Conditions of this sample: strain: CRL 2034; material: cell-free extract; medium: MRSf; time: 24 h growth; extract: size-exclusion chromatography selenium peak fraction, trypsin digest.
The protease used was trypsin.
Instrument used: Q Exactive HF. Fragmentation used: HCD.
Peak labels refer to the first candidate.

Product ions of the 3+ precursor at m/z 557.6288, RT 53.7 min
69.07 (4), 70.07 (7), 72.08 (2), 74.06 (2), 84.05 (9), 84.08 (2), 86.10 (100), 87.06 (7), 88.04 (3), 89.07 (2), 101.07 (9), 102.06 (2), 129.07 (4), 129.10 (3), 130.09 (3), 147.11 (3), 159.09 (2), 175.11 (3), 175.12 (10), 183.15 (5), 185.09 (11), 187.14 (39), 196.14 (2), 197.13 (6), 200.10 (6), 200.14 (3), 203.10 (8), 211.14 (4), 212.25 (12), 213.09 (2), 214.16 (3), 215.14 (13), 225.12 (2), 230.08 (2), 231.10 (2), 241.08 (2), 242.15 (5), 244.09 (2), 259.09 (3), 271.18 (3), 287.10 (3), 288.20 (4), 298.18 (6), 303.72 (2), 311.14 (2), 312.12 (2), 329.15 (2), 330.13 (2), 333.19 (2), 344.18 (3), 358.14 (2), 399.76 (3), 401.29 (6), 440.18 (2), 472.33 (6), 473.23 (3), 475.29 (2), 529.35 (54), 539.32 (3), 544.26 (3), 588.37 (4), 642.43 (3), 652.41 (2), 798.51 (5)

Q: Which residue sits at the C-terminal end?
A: R, arginine.

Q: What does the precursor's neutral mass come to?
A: Result 1669.865 Da; calc: (m/z − 1.00728) × 3.

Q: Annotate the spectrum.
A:
* 86.10 = immonium L/I
* 529.35 = y5
* 187.14 = a2
* 215.14 = b2
* 175.12 = y1
* 101.07 = immonium Q
* 84.05 = immonium E-H2O
* 87.06 = immonium N
* 472.33 = y4
* 401.29 = y3
* 200.10 = internal AQ
* 197.13 = b2-H2O
* 242.15 = internal IGA
* 288.20 = y2
* 129.07 = internal AG
* 259.09 = internal EE
* 287.10 = internal GDN
* 344.18 = b3
* 642.43 = y6
* 88.04 = immonium D
* 271.18 = y2-NH3
* 544.26 = b5
* 473.23 = b4
* 329.15 = internal EAQ
* 330.13 = internal EEA
* 230.08 = internal DN
* 74.06 = a1
* 358.14 = internal AGDN
* 312.12 = internal EEA-H2O
* 244.09 = internal AGD
* 241.08 = internal EE-H2O
* 231.10 = internal EE-CO
* 102.06 = immonium E
* 311.14 = internal EAQ-H2O

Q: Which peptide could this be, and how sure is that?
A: TLEEAQAGDNIGALLR (99%)